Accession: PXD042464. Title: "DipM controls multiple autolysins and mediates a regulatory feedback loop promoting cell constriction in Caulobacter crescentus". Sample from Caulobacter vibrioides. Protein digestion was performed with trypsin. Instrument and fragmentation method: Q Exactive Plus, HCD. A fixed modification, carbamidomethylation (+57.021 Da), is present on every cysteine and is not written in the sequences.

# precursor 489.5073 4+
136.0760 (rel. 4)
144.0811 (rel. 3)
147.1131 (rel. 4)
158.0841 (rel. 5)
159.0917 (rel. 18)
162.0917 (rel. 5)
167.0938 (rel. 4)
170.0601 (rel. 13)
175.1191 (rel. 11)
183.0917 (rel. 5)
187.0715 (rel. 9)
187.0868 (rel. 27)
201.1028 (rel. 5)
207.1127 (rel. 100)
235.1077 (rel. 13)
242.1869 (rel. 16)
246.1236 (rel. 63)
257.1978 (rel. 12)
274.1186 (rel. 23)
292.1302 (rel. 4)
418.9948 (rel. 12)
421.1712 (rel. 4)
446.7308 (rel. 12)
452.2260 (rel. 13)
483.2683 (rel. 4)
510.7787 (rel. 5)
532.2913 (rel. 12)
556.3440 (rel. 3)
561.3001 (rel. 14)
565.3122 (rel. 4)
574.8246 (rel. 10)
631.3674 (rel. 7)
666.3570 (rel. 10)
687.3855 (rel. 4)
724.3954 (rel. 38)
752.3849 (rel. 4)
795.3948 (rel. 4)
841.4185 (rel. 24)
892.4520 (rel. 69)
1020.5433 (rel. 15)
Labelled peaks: y1+ (175.1191), y3+ (452.2260), y4+ (565.3122), y5+ (666.3570), y6+ (795.3948), y7+ (892.4520), y7++ (446.7308), y8+ (1020.5433), y8++ (510.7787), y9++ (574.8246), y10++ (631.3674), y12++ (724.3954), y12+++ (483.2683), y14+++ (561.3001), b2+ (274.1186), b13++ (752.3849), a2+ (246.1236), internal GE (187.0715), internal SF-CO (207.1127), internal SF (235.1077), internal IK (242.1869), internal KK (257.1978), internal SFG (292.1302), internal SFGE (421.1712), imm(Y) (136.0760), imm(W) (159.0917)
Candidate sequences:
1. SWSFGEIKKPETINYR	99%
Precursor error: +2.7 ppm
Cleavages seen: 11 of 15
Taxon: Caulobacter vibrioides
Order not shown by the fragments: S1-W2, S3-F4, G5-E6, N14-Y15